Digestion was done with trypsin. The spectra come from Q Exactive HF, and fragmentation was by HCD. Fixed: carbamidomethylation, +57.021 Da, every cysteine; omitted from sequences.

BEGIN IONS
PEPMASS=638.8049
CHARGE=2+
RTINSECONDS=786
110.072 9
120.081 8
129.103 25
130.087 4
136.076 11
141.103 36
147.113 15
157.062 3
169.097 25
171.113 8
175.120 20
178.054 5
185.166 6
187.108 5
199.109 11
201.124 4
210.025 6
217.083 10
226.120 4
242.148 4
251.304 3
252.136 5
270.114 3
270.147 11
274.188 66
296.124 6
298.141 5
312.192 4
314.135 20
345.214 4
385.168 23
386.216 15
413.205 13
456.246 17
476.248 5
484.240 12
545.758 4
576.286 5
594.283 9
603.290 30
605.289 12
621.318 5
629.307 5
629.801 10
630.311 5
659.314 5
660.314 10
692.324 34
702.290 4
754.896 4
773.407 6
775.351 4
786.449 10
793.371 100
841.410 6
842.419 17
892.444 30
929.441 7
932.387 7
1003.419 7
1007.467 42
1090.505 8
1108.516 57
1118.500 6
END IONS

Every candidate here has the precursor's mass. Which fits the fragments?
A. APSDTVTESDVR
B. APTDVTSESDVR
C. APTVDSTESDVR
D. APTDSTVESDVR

APTDVTSESDVR, candidate B. Counting the matched b and y ions gives 8 for A, 15 for B, 12 for C and 12 for D.

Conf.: 0.99
Matched peaks: 175.12: y1; 274.19: y2; 476.25: y4; 605.29: y5; 692.32: y6; 793.37: y7; 892.44: y8; 1007.47: y9; 1108.52: y10; 603.29: y11++; 169.10: b2; 270.15: b3; 385.17: b4; 484.24: b5; 1003.42: b10; 775.35: y7-H2O; 1090.51: y10-H2O; 545.76: y10-H2O++; 594.28: y11-H2O++; 252.14: b3-H2O; 141.10: a2; 242.15: a3; 456.25: a5; 629.80: p-H2O++; 171.11: int(PT-CO); 199.11: int(PT); 201.12: int(VT); 217.08: int(TD); 296.12: int(PTD-H2O); 314.14: int(PTD); 413.21: int(PTDV)